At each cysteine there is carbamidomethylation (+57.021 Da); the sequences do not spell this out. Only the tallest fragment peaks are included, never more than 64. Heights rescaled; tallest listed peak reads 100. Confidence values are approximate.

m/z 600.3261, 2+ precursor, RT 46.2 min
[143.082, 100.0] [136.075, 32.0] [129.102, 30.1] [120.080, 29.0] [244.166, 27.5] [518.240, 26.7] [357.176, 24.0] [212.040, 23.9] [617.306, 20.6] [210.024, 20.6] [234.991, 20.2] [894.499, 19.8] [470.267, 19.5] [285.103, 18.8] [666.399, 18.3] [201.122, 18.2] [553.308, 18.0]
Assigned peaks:
m/z 518.240: y(4)
m/z 617.306: y(5) +V
m/z 143.082: b(1) +[+43.0058]-V
m/z 357.176: b(3) +VD
m/z 470.267: b(4) +L
m/z 129.102: y(1)-H2O
m/z 553.308: y(5)-CH4SO
m/z 894.499: y(8)-CH4SO
m/z 285.103: HM[+15.9949] internal
Peptide call: [+43.0058]-VVDLIVHM[+15.9949]SK
Match confidence: 0.90
Molecular formula: C52H90N14O16S
Error: -0.3 ppm
Matched intensity: 59%
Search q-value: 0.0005
Precursor neutral mass: 1198.638 Da
Order not fixed by the main ion series: V2-D3, H7-K10

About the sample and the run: Sample species: Arabidopsis thaliana. Sample conditions: material: seedlings; genotype: expressing LTi6b-GFP; treatment: control bait LTi6b-GFP; time: 10 days old; extract: GFP-Trap immunoprecipitation, on-bead trypsin digest. Proteins were digested with trypsin. Spectra were acquired by HCD fragmentation; the instrument was Q Exactive.